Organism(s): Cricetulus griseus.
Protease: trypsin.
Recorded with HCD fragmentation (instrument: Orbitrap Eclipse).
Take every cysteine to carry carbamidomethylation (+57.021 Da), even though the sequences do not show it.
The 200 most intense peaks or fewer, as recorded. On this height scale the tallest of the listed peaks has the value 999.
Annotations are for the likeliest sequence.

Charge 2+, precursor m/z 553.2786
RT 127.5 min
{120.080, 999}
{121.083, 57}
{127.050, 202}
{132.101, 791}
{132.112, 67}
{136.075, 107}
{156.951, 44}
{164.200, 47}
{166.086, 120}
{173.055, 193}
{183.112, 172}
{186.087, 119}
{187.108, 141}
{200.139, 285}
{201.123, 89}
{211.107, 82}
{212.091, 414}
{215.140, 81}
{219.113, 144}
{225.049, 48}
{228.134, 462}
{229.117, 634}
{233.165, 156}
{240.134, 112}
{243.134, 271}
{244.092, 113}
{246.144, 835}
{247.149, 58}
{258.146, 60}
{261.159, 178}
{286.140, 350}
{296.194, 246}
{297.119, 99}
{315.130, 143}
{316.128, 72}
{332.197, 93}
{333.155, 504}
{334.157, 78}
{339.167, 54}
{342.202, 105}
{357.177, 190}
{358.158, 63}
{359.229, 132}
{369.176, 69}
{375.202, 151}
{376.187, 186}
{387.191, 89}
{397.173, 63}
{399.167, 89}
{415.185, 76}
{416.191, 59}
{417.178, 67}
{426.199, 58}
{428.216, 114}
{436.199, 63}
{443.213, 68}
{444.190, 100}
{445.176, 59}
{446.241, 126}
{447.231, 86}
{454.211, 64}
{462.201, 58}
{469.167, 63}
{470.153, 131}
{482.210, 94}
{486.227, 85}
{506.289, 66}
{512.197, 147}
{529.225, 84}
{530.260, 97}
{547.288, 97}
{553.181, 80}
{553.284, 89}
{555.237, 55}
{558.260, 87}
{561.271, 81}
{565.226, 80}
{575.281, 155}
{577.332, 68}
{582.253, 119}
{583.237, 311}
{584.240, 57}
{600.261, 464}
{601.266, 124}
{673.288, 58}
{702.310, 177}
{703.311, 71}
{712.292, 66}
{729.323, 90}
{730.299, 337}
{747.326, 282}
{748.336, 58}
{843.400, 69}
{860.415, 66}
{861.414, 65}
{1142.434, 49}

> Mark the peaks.
132.101: y1 +L; 246.144: y2 +N; 359.229: y3 +L; 506.289: y4 +F; 577.332: y5 +A; 173.055: b2 +GD; 286.140: b3 +L; 415.185: b4 +E; 529.225: b5 +N; 600.261: b6 +A; 747.326: b7 +F; 860.415: b8 +L; 228.134: y2-H2O; 229.117: y2-NH3; 342.202: y3-NH3; 397.173: b4-H2O; 512.197: b5-NH3; 582.253: b6-H2O; 583.237: b6-NH3; 729.323: b7-H2O; 730.299: b7-NH3; 258.146: a3; 186.087: internal NA; 215.140: internal LE-CO; 219.113: internal AF; 233.165: internal FL-CO; 243.134: internal LE; 244.092: internal EN; 261.159: internal FL; 297.119: internal ENA-H2O; 315.130: internal ENA; 332.197: internal AFL; 333.155: internal NAF; 339.167: internal LEN-H2O; 357.177: internal LEN; 358.158: internal DLE; 375.202: internal FLN; 428.216: internal LENA; 446.241: internal NAFL; 462.201: internal ENAF; 120.080: imm(F); 121.083: imm(F) isotope; 247.149: y2 isotope; 334.157: internal NAF isotope; 584.240: b6-NH3 isotope; 601.266: b6 isotope; 748.336: b7 isotope; 861.414: b8 isotope

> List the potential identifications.
GDLENAFLNL (99%)

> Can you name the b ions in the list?
b2, b3, b4, b5, b6, b7 and b8.